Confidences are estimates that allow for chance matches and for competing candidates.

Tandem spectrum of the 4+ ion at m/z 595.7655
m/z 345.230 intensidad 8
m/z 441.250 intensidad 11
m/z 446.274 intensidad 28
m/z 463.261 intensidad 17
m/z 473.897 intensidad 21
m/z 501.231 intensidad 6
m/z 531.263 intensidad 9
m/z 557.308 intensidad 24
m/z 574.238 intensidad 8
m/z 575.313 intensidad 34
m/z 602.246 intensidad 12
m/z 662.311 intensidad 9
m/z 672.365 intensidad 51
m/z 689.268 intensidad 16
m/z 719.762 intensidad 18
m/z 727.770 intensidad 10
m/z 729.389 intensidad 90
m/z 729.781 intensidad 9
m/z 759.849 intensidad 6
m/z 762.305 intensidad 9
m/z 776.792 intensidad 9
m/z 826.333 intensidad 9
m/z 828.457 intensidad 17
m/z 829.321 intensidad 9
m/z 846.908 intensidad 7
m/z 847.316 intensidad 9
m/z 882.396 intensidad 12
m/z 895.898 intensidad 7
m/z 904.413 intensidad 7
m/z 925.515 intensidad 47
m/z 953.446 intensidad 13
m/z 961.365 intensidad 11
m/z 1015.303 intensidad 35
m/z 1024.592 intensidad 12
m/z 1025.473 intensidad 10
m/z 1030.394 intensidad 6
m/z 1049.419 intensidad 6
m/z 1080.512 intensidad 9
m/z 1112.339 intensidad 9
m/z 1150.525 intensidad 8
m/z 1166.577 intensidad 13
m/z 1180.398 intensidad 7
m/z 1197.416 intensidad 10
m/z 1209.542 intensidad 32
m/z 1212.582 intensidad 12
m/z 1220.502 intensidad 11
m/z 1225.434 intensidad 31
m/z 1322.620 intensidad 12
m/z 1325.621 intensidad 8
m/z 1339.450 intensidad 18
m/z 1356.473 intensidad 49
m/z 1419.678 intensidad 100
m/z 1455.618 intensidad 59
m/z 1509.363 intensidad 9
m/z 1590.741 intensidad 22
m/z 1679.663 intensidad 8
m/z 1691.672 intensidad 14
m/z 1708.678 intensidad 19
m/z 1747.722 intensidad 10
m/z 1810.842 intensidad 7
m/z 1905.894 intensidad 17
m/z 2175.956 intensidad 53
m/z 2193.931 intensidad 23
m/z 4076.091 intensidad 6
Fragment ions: none made
Suggested sequence: unknown

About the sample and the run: Organism: Phytophthora nicotianae. Recorded for this sample: material: zoospore flagella membrane fraction; time: zoospore stage; medium: V8 liquid medium, then 2% water agar for 7 days, zoospores released in water; extract: membrane-enriched (Mem-PER), SDS-PAGE gel band in-gel tryptic digest. The proteins were cleaved with trypsin. Acquisition instrument: timsTOF Pro.